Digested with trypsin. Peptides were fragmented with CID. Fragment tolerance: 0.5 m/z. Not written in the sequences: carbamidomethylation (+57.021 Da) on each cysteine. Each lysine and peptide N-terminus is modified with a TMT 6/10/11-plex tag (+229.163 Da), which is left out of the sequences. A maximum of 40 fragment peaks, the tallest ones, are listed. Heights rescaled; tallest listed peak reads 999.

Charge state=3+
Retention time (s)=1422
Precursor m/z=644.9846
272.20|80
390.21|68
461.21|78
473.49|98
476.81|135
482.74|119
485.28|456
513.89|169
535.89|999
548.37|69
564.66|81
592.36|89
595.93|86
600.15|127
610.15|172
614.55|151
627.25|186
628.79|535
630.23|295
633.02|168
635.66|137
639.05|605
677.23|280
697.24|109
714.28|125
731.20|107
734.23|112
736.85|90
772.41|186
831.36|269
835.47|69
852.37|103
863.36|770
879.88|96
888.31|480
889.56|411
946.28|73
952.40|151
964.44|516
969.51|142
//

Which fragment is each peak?
272.20,y(2)
627.25,y(6)
714.28,y(7)
969.51,y(10)
485.28,y(10)++
535.89,y(11)++
600.15,y(12)++
628.79,y(13)++
736.85,y(15)++
772.41,y(16)++
390.21,b(1)
461.21,b(2)
548.37,b(3)
677.23,b(4)
734.23,b(5)
863.36,b(6)
964.44,b(7)
831.36,b(15)++
879.88,b(16)++
697.24,y(7)-NH3
946.28,b(7)-H2O
835.47,a(6)
610.15,b(10)++ or y(6)-NH3
639.05,parent-H2O+++

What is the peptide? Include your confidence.
CASEGETPSASGAARPR [very high, 99%]

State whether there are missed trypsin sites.
Missed sites: 0.

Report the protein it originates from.
Beta-1,3-galactosyltransferase 6 (B3galt6, Q91Z92), residues 32 to 48.